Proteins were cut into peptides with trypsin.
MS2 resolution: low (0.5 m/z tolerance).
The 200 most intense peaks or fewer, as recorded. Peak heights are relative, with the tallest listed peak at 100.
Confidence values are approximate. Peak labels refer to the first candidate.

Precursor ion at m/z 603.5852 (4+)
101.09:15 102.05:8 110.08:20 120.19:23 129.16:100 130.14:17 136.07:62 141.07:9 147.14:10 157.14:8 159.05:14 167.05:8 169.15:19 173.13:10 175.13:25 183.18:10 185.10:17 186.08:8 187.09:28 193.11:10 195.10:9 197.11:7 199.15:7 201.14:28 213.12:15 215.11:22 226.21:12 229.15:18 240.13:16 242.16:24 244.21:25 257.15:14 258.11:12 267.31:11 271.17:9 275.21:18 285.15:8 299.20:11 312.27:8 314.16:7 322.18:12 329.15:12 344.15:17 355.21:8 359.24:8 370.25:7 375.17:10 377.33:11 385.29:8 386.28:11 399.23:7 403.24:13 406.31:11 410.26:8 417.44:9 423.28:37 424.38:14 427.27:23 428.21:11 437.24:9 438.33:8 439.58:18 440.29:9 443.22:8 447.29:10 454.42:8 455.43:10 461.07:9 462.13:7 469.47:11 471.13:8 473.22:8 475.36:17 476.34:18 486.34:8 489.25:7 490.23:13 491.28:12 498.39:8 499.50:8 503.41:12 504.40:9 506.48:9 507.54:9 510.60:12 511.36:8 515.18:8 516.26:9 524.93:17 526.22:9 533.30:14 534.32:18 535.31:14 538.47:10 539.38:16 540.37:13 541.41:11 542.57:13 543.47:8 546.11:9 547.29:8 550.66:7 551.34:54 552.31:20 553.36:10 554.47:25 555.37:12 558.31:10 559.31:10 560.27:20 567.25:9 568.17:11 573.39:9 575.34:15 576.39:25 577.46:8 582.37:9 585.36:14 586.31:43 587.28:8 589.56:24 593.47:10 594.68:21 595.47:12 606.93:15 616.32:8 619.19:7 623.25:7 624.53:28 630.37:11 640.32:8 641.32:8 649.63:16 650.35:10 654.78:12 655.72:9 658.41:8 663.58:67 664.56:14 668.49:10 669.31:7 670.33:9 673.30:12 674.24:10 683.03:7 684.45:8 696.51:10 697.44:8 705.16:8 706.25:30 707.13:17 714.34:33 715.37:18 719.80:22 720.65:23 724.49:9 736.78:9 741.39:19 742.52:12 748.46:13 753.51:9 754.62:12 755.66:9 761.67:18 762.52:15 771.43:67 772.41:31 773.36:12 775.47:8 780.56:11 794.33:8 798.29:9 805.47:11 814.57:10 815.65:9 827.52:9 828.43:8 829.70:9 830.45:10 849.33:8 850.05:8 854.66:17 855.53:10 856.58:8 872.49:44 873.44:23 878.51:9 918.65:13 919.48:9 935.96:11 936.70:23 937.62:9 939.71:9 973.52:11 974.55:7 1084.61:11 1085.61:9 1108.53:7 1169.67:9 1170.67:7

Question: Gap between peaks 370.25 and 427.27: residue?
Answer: The two peaks differ by 57.02; this matches glycine (G), residue mass 57.02.

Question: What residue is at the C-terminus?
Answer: R, arginine.

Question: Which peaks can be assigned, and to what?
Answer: [(175.13, "y1"), (322.18, "y2"), (423.28, "y3"), (551.34, "y4"), (714.34, "y5"), (771.43, "y6"), (872.49, "y7"), (973.52, "y8"), (936.70, "y16++"), (242.16, "b2"), (299.20, "b3"), (370.25, "b4"), (427.27, "b5"), (668.49, "b7"), (1084.61, "b10"), (663.58, "b13++"), (157.14, "y1-H2O"), (410.26, "b5-NH3"), (120.19, "imm(F)"), (136.07, "imm(Y)"), (424.38, "y3 13C"), (552.31, "y4 13C"), (715.37, "y5 13C"), (772.41, "y6 13C"), (873.44, "y7 13C"), (974.55, "y8 13C")]

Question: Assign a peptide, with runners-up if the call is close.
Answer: {"IKGAGLQLFRPSGITTGYQTFR": "very high, 99%"}